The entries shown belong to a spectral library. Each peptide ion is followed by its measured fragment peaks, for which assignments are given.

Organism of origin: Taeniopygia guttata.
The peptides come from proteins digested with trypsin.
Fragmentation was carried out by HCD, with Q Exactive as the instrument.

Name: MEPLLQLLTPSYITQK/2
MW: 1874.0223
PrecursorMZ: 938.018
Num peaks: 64
129.07 11
129.10 41 y1-H2O
130.09 16 y1-NH3
136.08 22 Imm-Y
141.10 16
143.12 10
147.11 32 y1
155.12 13
169.10 15
171.11 10
175.12 38
183.11 21
183.15 53
185.17 13
197.13 15
199.18 24
200.14 66
201.12 15
211.11 12
211.14 70
212.10 11
215.14 32
216.10 11
226.16 14
227.18 26
228.13 41
233.16 10
242.15 20
243.14 10
244.17 55
261.09 35 b2
283.14 40
324.23 35 internal-PLL
343.16 14
355.23 13 internal-LLQ
358.14 21 b3
368.23 18
376.22 33 y3
396.22 21
402.24 12
452.29 46 internal-PLLQ
471.23 16 b4
489.30 14 y4
562.29 11 internal-PSYIT
565.38 22
584.31 19 b5
636.35 17
652.37 11 y5
662.32 17
678.45 12 internal-PLLQLL
687.35 15
712.37 15 b6
773.41 20
825.45 12 b7
836.45 100 y7
1050.58 60 y9
1087.57 11
1163.67 44 y10
1274.71 20 y11-NH3
1291.73 31 y11
1329.71 10
1404.80 19 y12
1416.72 12
1417.74 13
ID confidence: near certain, 99%

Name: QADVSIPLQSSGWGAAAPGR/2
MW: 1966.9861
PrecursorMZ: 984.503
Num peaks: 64
150.52 5
150.63 3
169.10 2 internal-AP
172.11 2 a2
175.12 4 y1
183.08 3 b2-NH3
187.11 3 internal-VS
200.10 6 b2
233.16 2
242.15 3 internal-LQ
284.12 3
294.14 5
297.12 5 b3-H2O
298.10 4 b3-NH3
311.17 8 internal-AAAP
312.17 2 y3-NH3
315.13 15 b3
329.19 19 y3
339.20 3 internal-PLQ
355.16 3
368.19 2
369.18 8
382.21 3
384.15 3
386.20 3 a4
396.19 5 b4-H2O
397.17 4
400.23 6 y4
414.20 8 b4
465.21 4
466.19 10
468.25 2
471.27 3 y5
480.21 5
483.22 11 b5-H2O
484.21 5
497.24 10
501.23 6 b5
515.25 2
542.30 2 y6
568.31 2
578.29 3
579.28 2
586.32 2 a6
596.30 8 b6-H2O
599.33 5 y7
614.31 4 b6
785.40 2 y8
842.43 4 y9
929.46 3 y10
955.47 2
975.50 2 p-H2O^2+
1016.49 9 y11
1026.50 2
1144.55 4 y12
1257.63 3 y13
1336.68 2 y14-H2O
1337.65 3 y14-NH3
1353.72 2
1354.69 100 y14
1467.77 5 y15
1554.81 10 y16
1598.81 2
1599.79 2
ID confidence: near certain, 99%

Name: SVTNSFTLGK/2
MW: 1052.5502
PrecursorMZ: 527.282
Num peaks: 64
74.06 14 Imm-T
84.04 14
84.08 23 Imm-K-NH3
86.10 64 Imm-L/I
87.06 11 Imm-N
88.04 4
100.08 4
101.07 7
102.06 8
110.07 20
114.09 6
119.08 5
120.08 17 Imm-F
128.07 1
128.08 1
129.07 5
129.10 33 y1-H2O
130.09 10 y1-NH3
131.12 3
136.08 8
141.10 3
143.08 2
143.12 3 internal-LG-CO
147.11 15 y1
155.08 2
157.10 3
159.11 100 a2
166.06 2
167.08 2
171.08 3
171.11 1 internal-LG
173.09 1
173.13 1 internal-VT-CO
175.12 5
185.09 3
185.16 3
186.12 4 y2-H2O
187.11 28 b2
187.14 19 internal-TL-CO
197.13 3 internal-TL-H2O
199.18 4
201.12 4 internal-VT
204.13 16 y2
215.14 11 internal-TL
216.10 7 internal-TN
228.13 2
229.15 2
230.11 4
240.13 1
242.15 5
251.10 7
251.15 2
288.16 2 b3
317.22 6 y3
418.26 5 y4
432.19 2
565.33 4 y5
611.26 1
652.37 7 y6
740.29 1
766.41 5 y7
839.37 6
850.43 2 b8
867.46 18 y8
ID confidence: near certain, 99%

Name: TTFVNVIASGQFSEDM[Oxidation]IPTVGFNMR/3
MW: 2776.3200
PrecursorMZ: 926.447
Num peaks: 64
197.13 3
199.11 4 internal-PT
199.18 3
200.14 4
214.12 5 internal-VN
215.14 3
219.15 2
227.17 3
228.13 4
240.13 3
263.07 4 internal-DM[Oxidation]
265.12 3
267.15 3
273.12 3 internal-SGQ
283.14 7
306.16 3 y2
310.18 2
311.14 5
319.20 2
332.11 2 internal-SED
332.16 9 b3-H2O
350.17 4 b3
361.19 3 internal-FVN
374.10 2
420.20 5 y3
449.24 3 b4
460.25 3 internal-FVNV
461.23 7 y8^2+
479.15 3
528.24 3
545.27 4 b5-H2O
546.26 3 b5-NH3
563.28 3 b5
567.27 3 y4
624.29 27 y5
626.33 3
627.31 3
644.34 5 b6-H2O
645.33 4 b6-NH3
662.35 11 b6
714.28 2
723.36 11 y6
758.42 3
775.44 4 b7
822.32 3
824.41 8 y7
876.42 2
903.45 3 y8-H2O
904.44 5 y8-NH3
921.46 100 y8
935.40 3
969.35 3
1034.55 7 y9
1064.47 3
1082.44 4
1117.59 2
1118.58 3 b11
1181.58 3 y10
1232.62 2 y11-CH4SO
1296.60 4 y11
1425.66 2 y12
1448.68 3 y13-CH4SO
1512.70 3 y13
1513.68 3
ID confidence: near certain, 99%

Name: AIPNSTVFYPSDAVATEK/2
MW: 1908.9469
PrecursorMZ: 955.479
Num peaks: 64
136.08 9 Imm-Y
141.07 8
143.08 6
147.11 24 y1
152.07 6
157.13 12 a2
167.08 6
171.11 21
175.12 68
185.13 9 b2
186.09 21
187.07 8
197.13 7
199.18 22
201.12 11
204.13 6
212.10 56
216.10 8
227.17 28
228.13 30
235.11 9
241.08 7
242.88 6
258.11 7
258.15 6 y2-H2O
259.09 9
260.20 9
281.13 13 internal-PNS-H2O
287.17 7
299.14 44 internal-PNS
300.16 11
315.13 7
364.16 10
371.19 9
382.17 28
400.18 22 internal-PNST
413.24 7
428.21 8
448.24 12 y4
463.23 8
471.26 7
481.24 25
499.25 12 internal-PNSTV
518.24 30
539.24 6
618.34 10 y6
646.32 8 internal-PNSTVF
673.36 7
781.38 7
799.47 23
820.39 9 y8
879.46 7
917.46 100 y9
922.51 28
937.48 30
1080.52 40 y10
1140.54 11
1227.59 86 y11
1292.66 6
1326.67 17 y12
1391.76 7
1427.73 8
1428.67 7
1514.73 8 y14
ID confidence: near certain, 99%

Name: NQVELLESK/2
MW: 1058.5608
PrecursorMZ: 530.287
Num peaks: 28
86.10 100 Imm-L/I
87.06 60 a1
88.04 19
94.52 9
101.07 10 Imm-Q
124.61 11
129.10 19 y1-H2O
132.08 98
142.69 11
147.11 13 y1
200.14 46 internal-QV-CO
208.77 17
209.05 12
226.08 41 b2-NH3
228.13 18 internal-QV
234.14 46 y2
243.11 54 b2
243.13 15 internal-EL
297.16 12
342.18 10 b3
476.27 16 y4
589.35 16 y5
604.45 11
675.35 13
718.39 41 y6
746.39 13
817.46 22 y7
833.43 13
ID confidence: near certain, 99%